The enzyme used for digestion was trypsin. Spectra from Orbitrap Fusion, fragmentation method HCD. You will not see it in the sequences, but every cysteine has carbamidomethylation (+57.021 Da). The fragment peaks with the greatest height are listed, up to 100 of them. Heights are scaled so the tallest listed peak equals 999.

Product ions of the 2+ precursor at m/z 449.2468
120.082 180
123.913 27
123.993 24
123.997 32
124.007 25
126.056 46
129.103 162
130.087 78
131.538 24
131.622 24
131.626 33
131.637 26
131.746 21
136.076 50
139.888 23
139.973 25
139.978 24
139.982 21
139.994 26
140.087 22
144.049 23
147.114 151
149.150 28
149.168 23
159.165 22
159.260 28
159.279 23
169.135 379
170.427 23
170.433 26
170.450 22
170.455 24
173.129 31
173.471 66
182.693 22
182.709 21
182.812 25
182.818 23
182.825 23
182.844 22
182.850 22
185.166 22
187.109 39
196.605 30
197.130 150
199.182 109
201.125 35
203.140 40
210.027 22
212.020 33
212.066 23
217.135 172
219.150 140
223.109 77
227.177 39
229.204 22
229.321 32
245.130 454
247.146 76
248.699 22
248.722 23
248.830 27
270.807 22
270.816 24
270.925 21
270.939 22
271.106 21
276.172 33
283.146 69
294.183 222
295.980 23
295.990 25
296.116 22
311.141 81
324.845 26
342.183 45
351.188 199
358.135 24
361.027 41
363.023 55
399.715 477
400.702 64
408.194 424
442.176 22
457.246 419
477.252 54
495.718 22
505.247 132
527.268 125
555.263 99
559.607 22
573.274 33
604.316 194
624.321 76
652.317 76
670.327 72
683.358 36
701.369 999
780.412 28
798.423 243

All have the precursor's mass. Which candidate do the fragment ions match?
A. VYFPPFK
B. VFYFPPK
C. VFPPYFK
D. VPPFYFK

D, which is VPPFYFK. Ion matches (b and y): 5 for A, 4 for B, 7 for C and 9 for D.

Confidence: high
Peak labels: 147.114 y1; 457.246 y3; 701.369 y5; 351.188 y5++; 798.423 y6; 399.715 y6++; 197.130 b2; 294.183 b3; 604.316 b5; 129.103 y1-H2O; 130.087 y1-NH3; 276.172 b3-H2O; 169.135 a2; 217.135 internal-PF-CO; 245.130 internal-PF; 283.146 internal-FY-CO; 311.141 internal-FY; 342.183 internal-PPF; 408.194 internal-PFY; 505.247 internal-PPFY; 555.263 internal-PFYF; 652.317 internal-PPFYF; 120.082 immonium F; 136.076 immonium Y